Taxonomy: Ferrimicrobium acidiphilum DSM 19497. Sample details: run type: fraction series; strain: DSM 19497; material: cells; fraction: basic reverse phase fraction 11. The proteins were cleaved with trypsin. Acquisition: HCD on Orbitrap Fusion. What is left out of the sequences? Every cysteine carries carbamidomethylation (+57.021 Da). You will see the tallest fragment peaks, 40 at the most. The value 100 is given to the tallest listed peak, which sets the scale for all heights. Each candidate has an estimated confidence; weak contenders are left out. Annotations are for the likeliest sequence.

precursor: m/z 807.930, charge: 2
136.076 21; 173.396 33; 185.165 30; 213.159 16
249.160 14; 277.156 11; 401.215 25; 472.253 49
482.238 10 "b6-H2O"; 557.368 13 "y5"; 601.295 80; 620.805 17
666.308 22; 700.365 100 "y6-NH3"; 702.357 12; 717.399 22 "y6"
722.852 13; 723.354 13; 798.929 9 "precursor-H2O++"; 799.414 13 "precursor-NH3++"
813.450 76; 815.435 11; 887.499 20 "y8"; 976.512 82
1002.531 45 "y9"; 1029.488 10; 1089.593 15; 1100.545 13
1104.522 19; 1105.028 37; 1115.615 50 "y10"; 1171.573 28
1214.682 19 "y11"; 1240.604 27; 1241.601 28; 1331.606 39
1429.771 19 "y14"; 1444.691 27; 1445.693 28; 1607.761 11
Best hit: GQGGTVIDAVCPLVTK
Confidence: strong
Formula: C69H119N19O23S
Calculated mass: 1613.8447 Da
Backbone bonds with an ion: 7 of 15
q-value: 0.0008
Observed mass: 1613.845 Da
Order taken from the database: G1-Q2, G3-T5, A9-V10, P12-K16